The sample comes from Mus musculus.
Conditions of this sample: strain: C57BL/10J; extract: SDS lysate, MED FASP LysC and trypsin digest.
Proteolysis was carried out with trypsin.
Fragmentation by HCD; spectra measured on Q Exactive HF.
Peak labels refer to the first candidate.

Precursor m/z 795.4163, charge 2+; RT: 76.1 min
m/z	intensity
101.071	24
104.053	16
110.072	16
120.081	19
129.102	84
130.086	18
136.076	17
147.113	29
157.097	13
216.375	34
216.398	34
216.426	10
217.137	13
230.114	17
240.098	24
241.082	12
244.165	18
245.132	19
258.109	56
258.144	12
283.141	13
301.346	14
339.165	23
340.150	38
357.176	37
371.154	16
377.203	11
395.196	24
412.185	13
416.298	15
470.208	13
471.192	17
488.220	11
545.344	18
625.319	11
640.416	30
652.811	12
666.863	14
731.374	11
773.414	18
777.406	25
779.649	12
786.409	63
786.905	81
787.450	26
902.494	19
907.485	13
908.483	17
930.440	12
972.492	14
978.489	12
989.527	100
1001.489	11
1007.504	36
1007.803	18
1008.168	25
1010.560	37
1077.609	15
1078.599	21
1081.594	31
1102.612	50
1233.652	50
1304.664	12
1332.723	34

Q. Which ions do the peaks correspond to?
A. a1 101.071, imm M 104.053, y1-H2O 129.102, y1-NH3 130.086, y1 147.113, int. MI-CO 217.137, a2 230.114, b2-H2O 240.098, b2-NH3 241.082, int. MI 245.132, b2 258.109, b3-H2O 339.165, b3-NH3 340.150, b3 357.176, y3 416.298, b4-H2O 470.208, b4-NH3 471.192, b4 488.220, y4 545.344, y11 2+ 666.863, parent-H2O 2+ 786.409, parent-NH3 2+ 786.905, y7 902.494, y8-NH3 972.492, y8 989.527, y9 1102.612, y10 1233.652, y11 1332.723

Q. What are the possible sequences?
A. QEVMISDLEERLK (near certain, 99%)

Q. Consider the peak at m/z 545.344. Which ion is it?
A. m/z 545.344, ion y4, the last 4 residues (ERLK), charge 1+.

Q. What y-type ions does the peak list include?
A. y1, y3, y4, y7, y8, y9, y10 and y11.

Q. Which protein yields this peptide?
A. Myosin-10 (Myh10, Q61879), residues 1032 to 1044.